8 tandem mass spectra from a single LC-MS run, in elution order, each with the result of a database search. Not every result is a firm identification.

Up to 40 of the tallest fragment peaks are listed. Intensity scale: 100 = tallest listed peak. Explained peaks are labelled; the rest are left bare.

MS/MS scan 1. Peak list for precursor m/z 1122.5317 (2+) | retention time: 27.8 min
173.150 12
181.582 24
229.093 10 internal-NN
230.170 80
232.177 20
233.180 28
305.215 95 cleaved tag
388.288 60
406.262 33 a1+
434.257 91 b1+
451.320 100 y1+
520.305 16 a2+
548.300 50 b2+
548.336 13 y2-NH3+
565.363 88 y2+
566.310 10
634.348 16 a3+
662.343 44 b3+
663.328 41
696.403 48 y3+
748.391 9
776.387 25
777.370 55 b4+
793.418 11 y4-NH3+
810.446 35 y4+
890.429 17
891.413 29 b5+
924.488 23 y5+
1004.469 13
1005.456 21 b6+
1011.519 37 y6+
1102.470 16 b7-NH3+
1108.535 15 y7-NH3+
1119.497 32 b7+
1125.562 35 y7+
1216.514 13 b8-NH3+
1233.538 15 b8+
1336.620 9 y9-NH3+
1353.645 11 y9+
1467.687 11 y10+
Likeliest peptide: [+304.2071]-ENNN[+0.9840]NNNNSNNMNK[+304.2071] [0.60]; else [+304.2071]-ENN[+0.9840]NNNNNSNNMNK[+304.2071] [0.30]; else [+304.2071]-ENNNN[+0.9840]NNNSNNMNK[+304.2071] [0.10]
Localization is not certain.
Organism: Plasmodium falciparum

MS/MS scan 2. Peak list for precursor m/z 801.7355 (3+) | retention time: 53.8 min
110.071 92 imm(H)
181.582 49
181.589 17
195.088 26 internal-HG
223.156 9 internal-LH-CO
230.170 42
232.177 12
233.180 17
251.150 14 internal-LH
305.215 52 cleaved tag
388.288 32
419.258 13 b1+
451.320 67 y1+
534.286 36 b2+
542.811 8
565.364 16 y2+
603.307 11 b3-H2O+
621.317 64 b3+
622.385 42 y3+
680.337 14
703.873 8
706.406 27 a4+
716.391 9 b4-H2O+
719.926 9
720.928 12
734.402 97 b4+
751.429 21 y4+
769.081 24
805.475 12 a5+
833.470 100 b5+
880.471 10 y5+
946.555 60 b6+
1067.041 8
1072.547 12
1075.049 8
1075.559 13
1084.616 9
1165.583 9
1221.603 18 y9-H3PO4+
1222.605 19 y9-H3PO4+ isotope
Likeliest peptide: [+304.2071]-NDSIVLHGS[+79.9663]NTEEGNK[+304.2071] at M+1 [0.65]; else [+304.2071]-NDSIVLHGSNT[+79.9663]EEGNK[+304.2071] at M+1 [0.30]
Localization is not certain.
Organism: Plasmodium falciparum

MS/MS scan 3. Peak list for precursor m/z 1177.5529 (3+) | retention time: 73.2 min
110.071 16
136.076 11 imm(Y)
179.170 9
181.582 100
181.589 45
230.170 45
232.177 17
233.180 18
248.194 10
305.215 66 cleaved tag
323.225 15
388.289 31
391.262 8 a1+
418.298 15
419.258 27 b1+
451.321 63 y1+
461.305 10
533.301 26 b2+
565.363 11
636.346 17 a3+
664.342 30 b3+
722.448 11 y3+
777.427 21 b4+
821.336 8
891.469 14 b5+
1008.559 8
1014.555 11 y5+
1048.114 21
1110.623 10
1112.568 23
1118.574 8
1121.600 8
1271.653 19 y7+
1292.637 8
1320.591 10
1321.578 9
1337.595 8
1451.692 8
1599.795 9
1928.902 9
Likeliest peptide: [+304.2071]-NNMINS[+79.9663]EDDIK[+304.2071]T[+79.9663]DQEYERDK[+304.2071] at M+1 [0.90]
Theoretical neutral mass: 3528.6303 Da
Explained intensity: 40%
Organism: Plasmodium falciparum

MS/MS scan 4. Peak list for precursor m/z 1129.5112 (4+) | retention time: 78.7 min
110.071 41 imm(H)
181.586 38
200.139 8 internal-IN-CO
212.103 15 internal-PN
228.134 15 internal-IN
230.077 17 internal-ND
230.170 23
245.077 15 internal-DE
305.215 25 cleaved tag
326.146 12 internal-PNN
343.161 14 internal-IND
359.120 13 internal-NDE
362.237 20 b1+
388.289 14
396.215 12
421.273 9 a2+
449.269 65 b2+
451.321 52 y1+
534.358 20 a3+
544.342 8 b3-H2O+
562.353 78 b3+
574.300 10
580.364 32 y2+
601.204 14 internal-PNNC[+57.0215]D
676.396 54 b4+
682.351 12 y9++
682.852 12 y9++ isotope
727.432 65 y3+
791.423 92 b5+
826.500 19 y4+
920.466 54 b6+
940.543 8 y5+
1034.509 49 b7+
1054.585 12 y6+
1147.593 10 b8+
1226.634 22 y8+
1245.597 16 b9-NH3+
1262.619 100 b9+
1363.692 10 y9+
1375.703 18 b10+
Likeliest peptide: [+304.2071]-GSINDENLDIPNNC[+57.0215]DTS[+79.9663]HNNNNNSIHGDNNVFEK[+304.2071] at M+1 [0.40]; else [+304.2071]-GSINDENLDIPNNC[+57.0215]DTSHNNNNNS[+79.9663]IHGDNNVFEK[+304.2071] at M+1 [0.35]; else [+304.2071]-GSINDENLDIPNNC[+57.0215]DT[+79.9663]SHNNNNNSIHGDNNVFEK[+304.2071] at M+1 [0.15]
Localization is not certain.
Organism: Plasmodium falciparum

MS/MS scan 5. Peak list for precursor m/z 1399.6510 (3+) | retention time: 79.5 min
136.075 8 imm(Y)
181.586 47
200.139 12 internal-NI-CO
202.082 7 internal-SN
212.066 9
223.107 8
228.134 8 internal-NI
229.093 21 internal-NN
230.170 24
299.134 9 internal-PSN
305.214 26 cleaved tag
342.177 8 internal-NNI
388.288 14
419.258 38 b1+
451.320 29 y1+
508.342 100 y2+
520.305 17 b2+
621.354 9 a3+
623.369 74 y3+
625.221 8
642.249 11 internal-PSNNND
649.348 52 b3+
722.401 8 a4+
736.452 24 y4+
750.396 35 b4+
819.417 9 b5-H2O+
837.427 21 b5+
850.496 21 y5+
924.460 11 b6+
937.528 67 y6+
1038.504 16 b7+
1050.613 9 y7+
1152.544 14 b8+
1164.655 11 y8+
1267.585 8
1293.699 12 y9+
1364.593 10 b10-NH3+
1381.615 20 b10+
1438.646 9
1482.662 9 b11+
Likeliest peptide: [+304.2071]-NTETSSNNNDTPSNNNDTSSYNNIENISNIDGK[+304.2071] at M+1 [0.75]; else [+304.2071]-NTETSSNNNDTPSNNNDTSSYN[+0.9840]NIENISNIDGK[+304.2071] [0.05]; else [+304.2071]-NTETSSNNNDTPSNNN[+0.9840]DTSSYNNIENISNIDGK[+304.2071] [0.05]; else [+304.2071]-NTETSSNNNDTPSN[+0.9840]NNDTSSYNNIENISNIDGK[+304.2071] [0.05]
Either deamidation, or the instrument picked a heavier isotope.
Organism: Plasmodium falciparum

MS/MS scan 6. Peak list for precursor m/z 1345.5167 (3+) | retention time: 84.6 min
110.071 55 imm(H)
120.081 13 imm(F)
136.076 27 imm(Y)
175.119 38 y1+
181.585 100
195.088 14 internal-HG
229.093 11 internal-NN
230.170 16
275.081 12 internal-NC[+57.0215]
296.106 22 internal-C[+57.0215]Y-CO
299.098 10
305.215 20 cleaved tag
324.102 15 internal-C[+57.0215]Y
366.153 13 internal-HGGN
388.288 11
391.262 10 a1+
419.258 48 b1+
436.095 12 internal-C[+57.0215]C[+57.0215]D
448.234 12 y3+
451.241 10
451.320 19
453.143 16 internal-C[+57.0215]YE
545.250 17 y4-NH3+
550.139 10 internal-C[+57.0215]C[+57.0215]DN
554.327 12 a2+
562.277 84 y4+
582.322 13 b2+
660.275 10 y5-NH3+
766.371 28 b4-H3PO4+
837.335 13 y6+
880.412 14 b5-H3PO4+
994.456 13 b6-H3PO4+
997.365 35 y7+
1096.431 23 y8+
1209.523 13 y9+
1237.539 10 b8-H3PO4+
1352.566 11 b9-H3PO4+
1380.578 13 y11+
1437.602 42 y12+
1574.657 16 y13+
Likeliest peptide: [+304.2071]-NYS[+79.9663]DNNENDSFC[+57.0215]YEC[+57.0215]YHGGNLVC[+57.0215]C[+57.0215]DNC[+57.0215]IR at M+1 [0.99]
Theoretical neutral mass: 4032.5228 Da
Explained intensity: 81%
Organism: Plasmodium falciparum

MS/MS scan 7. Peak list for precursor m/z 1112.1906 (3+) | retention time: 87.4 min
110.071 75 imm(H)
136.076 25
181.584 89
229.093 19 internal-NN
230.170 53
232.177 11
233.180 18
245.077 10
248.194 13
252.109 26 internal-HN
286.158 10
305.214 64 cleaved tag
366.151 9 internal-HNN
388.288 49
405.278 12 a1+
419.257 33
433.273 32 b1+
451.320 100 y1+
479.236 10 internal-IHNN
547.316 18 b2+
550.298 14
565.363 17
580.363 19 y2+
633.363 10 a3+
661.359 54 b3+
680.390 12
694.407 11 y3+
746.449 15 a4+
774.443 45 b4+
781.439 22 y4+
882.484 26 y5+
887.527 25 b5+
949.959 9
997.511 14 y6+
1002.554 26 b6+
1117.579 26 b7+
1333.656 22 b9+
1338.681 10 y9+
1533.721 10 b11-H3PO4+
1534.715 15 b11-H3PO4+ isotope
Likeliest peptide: [+304.2071]-QNNILDDTDMS[+79.9663]IHNNLNDTSNEK[+304.2071] at M+1 [0.90]; else [+304.2071]-QNNILDDTDMS[+79.9663]IHN[+0.9840]NLNDTSNEK[+304.2071] [0.05]
Either deamidation, or the instrument picked a heavier isotope.
Theoretical neutral mass: 3332.5477 Da
Explained intensity: 66%
Organism: Plasmodium falciparum

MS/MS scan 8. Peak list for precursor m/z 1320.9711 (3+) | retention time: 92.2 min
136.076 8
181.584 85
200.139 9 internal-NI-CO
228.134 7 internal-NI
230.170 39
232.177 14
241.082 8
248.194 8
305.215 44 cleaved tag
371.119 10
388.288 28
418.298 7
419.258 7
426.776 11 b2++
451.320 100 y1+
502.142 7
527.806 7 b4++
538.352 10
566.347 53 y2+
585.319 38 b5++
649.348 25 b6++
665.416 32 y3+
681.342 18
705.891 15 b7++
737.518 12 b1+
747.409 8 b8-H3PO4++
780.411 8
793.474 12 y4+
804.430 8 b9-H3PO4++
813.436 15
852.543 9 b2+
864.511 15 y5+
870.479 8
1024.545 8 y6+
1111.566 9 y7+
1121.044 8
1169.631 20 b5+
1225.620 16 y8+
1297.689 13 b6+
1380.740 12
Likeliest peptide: [+304.2071]-K[+304.2071]DSDDQLT[+79.9663]NIDSSDDVANINSC[+57.0215]AQVDK[+304.2071] at M+1 [0.50]; else [+304.2071]-K[+304.2071]DSDDQLTNIDS[+79.9663]SDDVANINSC[+57.0215]AQVDK[+304.2071] at M+1 [0.25]; else [+304.2071]-K[+304.2071]DSDDQLTNIDSS[+79.9663]DDVANINSC[+57.0215]AQVDK[+304.2071] at M+1 [0.20]
Localization is not certain.
Organism: Plasmodium falciparum

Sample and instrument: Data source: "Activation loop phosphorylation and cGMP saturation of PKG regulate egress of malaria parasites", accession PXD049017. Sampled organism(s): Plasmodium falciparum 3D7. Conditions of this sample: strain: 3D7; material: schizonts; treatment: compound 2 for 2 h then washout for 15 min; extract: phosphopeptides (SMOAC TiO2 and Fe-NTA), high pH reversed-phase fraction; tmt mix: PKG-GFP control, pkg T695A and pkg T695E lines (rapamycin treated), 3 biological x 2 technical replicates; fraction: 4. The proteins had been digested by trypsin. The instrument was Orbitrap Eclipse, and the fragmentation method was HCD.